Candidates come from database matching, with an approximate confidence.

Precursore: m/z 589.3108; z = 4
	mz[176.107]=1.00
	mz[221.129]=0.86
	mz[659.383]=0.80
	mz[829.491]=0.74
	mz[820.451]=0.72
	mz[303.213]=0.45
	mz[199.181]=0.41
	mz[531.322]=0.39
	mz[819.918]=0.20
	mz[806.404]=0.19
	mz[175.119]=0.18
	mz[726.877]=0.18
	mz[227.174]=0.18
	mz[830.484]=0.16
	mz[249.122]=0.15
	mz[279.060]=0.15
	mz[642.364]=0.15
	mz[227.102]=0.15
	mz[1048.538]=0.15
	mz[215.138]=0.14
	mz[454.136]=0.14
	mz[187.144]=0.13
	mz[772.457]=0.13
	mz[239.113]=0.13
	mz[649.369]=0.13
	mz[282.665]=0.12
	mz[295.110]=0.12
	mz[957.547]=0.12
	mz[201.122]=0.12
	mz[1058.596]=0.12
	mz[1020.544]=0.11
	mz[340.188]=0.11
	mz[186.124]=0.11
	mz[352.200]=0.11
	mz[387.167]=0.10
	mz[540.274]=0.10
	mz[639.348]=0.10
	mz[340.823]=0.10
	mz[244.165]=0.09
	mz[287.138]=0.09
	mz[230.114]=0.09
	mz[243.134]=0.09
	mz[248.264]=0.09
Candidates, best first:
#1 FTDLTHPELIETQGLQIDRK - strong
PTMs: none
Formula: C104H168N28O34
Precursor error: -5.8 ppm
Explained intensity: 62%
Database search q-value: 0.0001
Source protein: Ribosome biogenesis protein BMS1 (BMS1, Q08965)
Protein positions: 249-268
Peak identities:
	mz[176.107]=1.00 ?
	mz[221.129]=0.86 a2
	mz[659.383]=0.80 y5
	mz[829.491]=0.74 y7
	mz[820.451]=0.72 y14^2
	mz[303.213]=0.45 y2
	mz[199.181]=0.41 int. LI-CO
	mz[531.322]=0.39 y4
	mz[819.918]=0.20 ?
	mz[806.404]=0.19 ?
	mz[175.119]=0.18 ?
	mz[726.877]=0.18 ?
	mz[227.174]=0.18 int. LI
	mz[830.484]=0.16 ?
	mz[249.122]=0.15 b2
	mz[279.060]=0.15 ?
	mz[642.364]=0.15 y5-NH3
	mz[227.102]=0.15 int. PE
	mz[1048.538]=0.15 ?
	mz[215.138]=0.14 int. LT
	mz[454.136]=0.14 ?
	mz[187.144]=0.13 int. LT-CO
	mz[772.457]=0.13 y6
	mz[239.113]=0.13 int. TH
	mz[649.369]=0.13 ?
	mz[282.665]=0.12 ?
	mz[295.110]=0.12 ?
	mz[957.547]=0.12 y8
	mz[201.122]=0.12 ?
	mz[1058.596]=0.12 y9
	mz[1020.544]=0.11 ?
	mz[340.188]=0.11 int. PEL
	mz[186.124]=0.11 ?
	mz[352.200]=0.11 int. LTH
	mz[387.167]=0.10 ?
	mz[540.274]=0.10 ?
	mz[639.348]=0.10 ?
	mz[340.823]=0.10 ?
	mz[244.165]=0.09 ?
	mz[287.138]=0.09 ?
	mz[230.114]=0.09 int. TQ
	mz[243.134]=0.09 int. EL
	mz[248.264]=0.09 ?

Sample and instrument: Origin (species): Saccharomyces cerevisiae. Sample conditions: strain: BY4741; material: cells; genotype: ARD1-protein A tagged; treatment: bait Ard1p (NatA); extract: IgG affinity purification of translating ribosomes (sel-TRAP). Proteins were proteolysed with trypsin. Instrument = Q Exactive; fragmentation = HCD.